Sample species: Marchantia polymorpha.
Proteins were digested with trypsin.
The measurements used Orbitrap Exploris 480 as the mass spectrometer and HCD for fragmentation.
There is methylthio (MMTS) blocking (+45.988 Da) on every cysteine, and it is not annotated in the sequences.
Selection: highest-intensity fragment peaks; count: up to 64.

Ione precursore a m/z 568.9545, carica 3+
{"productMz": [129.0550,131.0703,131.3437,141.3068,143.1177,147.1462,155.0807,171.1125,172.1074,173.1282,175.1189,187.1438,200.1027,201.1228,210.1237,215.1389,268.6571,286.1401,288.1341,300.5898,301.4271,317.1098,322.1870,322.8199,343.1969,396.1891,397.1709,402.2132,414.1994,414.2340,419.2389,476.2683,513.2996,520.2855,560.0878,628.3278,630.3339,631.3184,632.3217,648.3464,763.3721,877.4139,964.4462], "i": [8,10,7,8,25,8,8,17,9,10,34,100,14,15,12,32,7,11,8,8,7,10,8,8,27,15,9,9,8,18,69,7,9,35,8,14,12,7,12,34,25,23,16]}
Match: TLQAVDLSNDQTPFR 99%
Mods: none; Chemical formula: C73H117N21O26; Intensity explained: 81%; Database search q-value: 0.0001; Residues the ladder does not order: T1-L2
Peak identities: int AV-CO 143.1177; int AV 171.1125; int QA-CO 172.1074; int LS-CO 173.1282; y1 175.1189; a2 187.1438; int QA 200.1027; int LS 201.1228; y3²⁺ 210.1237; b2 215.1389; int AVD 286.1401; int SND 317.1098; y2 322.1870; b3 343.1969; y3-NH3 402.2132; int QAVD 414.1994; b4 414.2340; y3 419.2389; b5 513.2996; y4 520.2855; b6 628.3278; y5-H2O 630.3339; y5-NH3 631.3184; y5 648.3464; y6 763.3721; y7 877.4139; y8 964.4462